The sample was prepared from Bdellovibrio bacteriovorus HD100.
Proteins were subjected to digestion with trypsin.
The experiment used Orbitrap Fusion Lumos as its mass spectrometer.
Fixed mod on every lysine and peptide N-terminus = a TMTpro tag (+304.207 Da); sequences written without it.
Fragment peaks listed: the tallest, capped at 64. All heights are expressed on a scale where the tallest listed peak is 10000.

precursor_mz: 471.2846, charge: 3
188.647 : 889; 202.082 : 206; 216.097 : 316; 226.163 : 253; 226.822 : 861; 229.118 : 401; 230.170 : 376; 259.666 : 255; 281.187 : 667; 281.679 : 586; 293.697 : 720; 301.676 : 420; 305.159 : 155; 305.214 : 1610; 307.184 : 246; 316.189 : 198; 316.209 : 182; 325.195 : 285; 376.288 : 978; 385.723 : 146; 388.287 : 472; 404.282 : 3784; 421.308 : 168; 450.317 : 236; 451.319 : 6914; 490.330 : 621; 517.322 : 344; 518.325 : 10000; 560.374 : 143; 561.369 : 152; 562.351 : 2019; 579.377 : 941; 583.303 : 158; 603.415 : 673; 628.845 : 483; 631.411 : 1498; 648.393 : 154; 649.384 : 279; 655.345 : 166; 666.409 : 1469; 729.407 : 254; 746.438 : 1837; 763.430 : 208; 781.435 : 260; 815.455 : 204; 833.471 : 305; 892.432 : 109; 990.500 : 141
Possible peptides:
* VNLDSQK (firm)
PTMs: only the fixed ones | Chemical formula: C49[13C]14H108N12[15N]4O19 | Monoisotopic mass: 1410.8328 Da | Precursor mass error: -0.6 ppm | Explained intensity: 82% | Bond coverage: 6 of 6 | From protein: Putative hydrolase (Bd0978, Q6MP85) | Protein positions: 262-268 | Organism: Bdellovibrio bacteriovorus | Measured neutral mass: 1410.832 Da
Marked peaks: [(451.319, "y1 +K"), (226.163, "y1 2+"), (579.377, "y2 +Q"), (666.409, "y3 +S"), (781.435, "y4 +D"), (404.282, "b1 +V"), (518.325, "b2 +N"), (631.411, "b3 +L"), (746.438, "b4 +D"), (833.471, "b5 +S"), (561.369, "y2-H2O"), (562.351, "y2-NH3"), (281.679, "y2-NH3 2+"), (648.393, "y3-H2O"), (649.384, "y3-NH3"), (325.195, "y3-NH3 2+"), (763.430, "y4-H2O"), (729.407, "b4-NH3"), (815.455, "b5-H2O"), (376.288, "a1"), (490.330, "a2"), (603.415, "a3"), (216.097, "SQ internal"), (229.118, "LD internal"), (305.214, "whole tag")]